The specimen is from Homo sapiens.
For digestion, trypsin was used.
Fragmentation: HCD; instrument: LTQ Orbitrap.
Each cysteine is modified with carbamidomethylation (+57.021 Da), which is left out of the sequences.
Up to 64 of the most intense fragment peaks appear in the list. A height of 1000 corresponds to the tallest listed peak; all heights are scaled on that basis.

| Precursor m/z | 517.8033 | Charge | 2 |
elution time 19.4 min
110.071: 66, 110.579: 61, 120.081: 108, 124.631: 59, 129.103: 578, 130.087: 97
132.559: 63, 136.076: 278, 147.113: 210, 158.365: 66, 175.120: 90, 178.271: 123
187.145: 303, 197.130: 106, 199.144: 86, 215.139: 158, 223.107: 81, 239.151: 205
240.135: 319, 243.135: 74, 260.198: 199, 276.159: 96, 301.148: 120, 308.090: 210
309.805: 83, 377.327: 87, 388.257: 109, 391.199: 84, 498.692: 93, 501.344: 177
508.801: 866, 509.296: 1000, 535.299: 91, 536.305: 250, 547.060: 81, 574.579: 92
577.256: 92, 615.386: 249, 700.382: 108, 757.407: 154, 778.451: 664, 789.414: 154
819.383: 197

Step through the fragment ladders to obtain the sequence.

Precursor m/z 517.8033 at 2+ works out to 1033.592 Da neutral mass.

y ladder from the C-terminus, baseline water + proton = 19.018:
y1 147.113: +128.095 = K
y2 260.198: +113.085 = L/I
y3 388.257: +128.059 = Q
y4 501.344: +113.087 = L/I
y5 615.386: +114.042 = N
y6 778.451: +163.065 = Y
Beyond the last y ion, up to the whole peptide (MH+): 256.15 = maybe K + Q; order not shown

Result: {256.15}YNLQLK, incomplete where a mass is shown. Leu and Ile weigh the same, so both are written L.

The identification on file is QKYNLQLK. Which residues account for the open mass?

Gap 256.15 -> QK (256.154)
Its calculated mass is 1033.592 Da, and the precursor gives 1033.592.

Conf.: confident
Identified fragments: y1-H2O = 129.103, y1-NH3 = 130.087, Imm-Y = 136.076, y1 = 147.113, b2-H2O = 239.151, b2-NH3 = 240.135, y2 = 260.198, y3 = 388.257, int. YNL = 391.199, y4 = 501.344, prec-H2O^2 = 508.801, prec-NH3^2 = 509.296, y5 = 615.386, b6-H2O = 757.407, y6 = 778.451